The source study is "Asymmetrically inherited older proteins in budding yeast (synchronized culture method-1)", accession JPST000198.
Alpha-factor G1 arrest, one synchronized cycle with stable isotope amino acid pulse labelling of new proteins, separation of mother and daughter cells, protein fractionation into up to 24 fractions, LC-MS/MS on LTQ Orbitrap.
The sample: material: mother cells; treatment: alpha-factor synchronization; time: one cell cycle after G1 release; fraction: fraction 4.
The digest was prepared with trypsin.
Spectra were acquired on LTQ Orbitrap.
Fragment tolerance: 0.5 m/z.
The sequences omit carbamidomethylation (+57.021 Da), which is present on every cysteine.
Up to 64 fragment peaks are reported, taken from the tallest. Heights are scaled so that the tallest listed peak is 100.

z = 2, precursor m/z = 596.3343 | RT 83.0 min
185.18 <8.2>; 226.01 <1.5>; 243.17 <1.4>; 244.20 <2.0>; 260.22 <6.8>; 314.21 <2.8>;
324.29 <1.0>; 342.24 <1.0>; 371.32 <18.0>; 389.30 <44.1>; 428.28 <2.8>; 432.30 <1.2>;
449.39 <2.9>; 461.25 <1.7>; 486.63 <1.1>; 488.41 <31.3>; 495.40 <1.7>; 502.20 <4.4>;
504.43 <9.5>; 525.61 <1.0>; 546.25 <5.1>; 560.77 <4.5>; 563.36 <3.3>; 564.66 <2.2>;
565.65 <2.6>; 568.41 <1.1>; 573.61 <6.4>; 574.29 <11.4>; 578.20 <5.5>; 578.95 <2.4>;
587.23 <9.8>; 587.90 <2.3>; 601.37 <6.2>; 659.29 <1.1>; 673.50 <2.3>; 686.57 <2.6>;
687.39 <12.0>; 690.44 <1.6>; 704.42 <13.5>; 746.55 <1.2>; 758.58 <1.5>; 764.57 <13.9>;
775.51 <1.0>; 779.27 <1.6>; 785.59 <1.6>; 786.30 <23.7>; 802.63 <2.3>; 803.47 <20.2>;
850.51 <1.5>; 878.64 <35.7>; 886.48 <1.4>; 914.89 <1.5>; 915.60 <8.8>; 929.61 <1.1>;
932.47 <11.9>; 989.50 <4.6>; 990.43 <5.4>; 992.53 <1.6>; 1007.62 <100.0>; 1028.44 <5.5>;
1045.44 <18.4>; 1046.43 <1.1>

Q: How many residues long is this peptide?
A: It has 10 residues.

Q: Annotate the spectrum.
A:
1007.62,y8
389.30,y3
878.64,y7
488.41,y4
803.47,b7
371.32,y3-H2O
764.57,y6
704.42,b6
687.39,b6-NH3
932.47,b8
574.29,b5-NH3
587.23,precursor-H2O++
504.43,y8++
915.60,b8-NH3
185.18,b2
260.22,y2
601.37,y5
989.50,y8-H2O
560.77,y9++
563.36,a5
314.21,b3
428.28,b4

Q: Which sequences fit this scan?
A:
* AIENYLVELK	0.99

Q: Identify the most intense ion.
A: The identity of the m/z 1007.62 peak is y8: the last 8 residues (ENYLVELK), charge 1+.

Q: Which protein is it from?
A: Methionine--tRNA ligase, cytoplasmic (MES1, P00958), residues 108 to 117.

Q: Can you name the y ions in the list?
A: y2, y3, y4, y5, y6, y7, y8 and y9.